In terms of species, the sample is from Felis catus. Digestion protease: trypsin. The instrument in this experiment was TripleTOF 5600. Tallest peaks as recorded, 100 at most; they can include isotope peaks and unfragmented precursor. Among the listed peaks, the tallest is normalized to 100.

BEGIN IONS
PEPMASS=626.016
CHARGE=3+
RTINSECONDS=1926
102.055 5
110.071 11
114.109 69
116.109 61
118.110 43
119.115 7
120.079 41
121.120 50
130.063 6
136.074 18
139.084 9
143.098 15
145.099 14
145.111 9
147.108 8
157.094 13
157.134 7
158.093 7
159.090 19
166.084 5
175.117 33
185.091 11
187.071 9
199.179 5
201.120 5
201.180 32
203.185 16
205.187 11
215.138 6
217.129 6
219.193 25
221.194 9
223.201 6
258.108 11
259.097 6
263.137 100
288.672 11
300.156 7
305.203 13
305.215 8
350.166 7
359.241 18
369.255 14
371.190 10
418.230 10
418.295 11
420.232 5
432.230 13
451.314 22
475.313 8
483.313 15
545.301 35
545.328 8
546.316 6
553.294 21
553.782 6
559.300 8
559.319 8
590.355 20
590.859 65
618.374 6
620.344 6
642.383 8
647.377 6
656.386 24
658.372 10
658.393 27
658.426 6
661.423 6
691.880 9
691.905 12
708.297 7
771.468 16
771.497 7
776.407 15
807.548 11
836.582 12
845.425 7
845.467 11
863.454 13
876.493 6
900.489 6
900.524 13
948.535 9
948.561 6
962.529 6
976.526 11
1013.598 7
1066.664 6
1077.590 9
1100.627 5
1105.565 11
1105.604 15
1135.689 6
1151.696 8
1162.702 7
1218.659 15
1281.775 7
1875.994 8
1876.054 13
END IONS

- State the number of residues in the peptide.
  Length: 14 residues.

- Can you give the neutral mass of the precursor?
  From (m/z − 1.00728) × 3 we get 1875.026 Da.

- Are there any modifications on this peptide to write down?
  Yes (an iTRAQ 8-plex tag on the N-terminus).

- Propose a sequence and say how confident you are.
  1. [iTRAQ8plex]-RDAESLELLGEAIR, very strong, 99%

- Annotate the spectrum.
  102.055 -> imm(E), 114.109 -> tag reporter, 116.109 -> tag reporter, 118.110 -> tag reporter, 119.115 -> tag reporter, 121.120 -> tag reporter, 158.093 -> y1-NH3, 175.117 -> y1, 258.108 -> internal GEA, 288.672 -> b2^2, 300.156 -> internal LGE, 305.215 -> whole tag, 359.241 -> y3, 371.190 -> internal LGEA, 432.230 -> b5^2, 545.301 -> y5, 553.294 -> b7^2, 559.319 -> b2-NH3, 620.344 -> precursor-NH3^3, 647.377 -> b3, 658.393 -> y6, 771.468 -> y7, 776.407 -> b4, 845.425 -> b5-H2O, 863.454 -> b5, 900.524 -> y8, 948.535 -> a6, 976.526 -> b6, 1013.598 -> y9, 1077.590 -> a7, 1100.627 -> y10, 1105.565 -> b7, 1218.659 -> b8

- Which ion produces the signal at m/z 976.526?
  m/z 976.526 is identified as b6, representing the first 6 residues (RDAESL), charge 1+.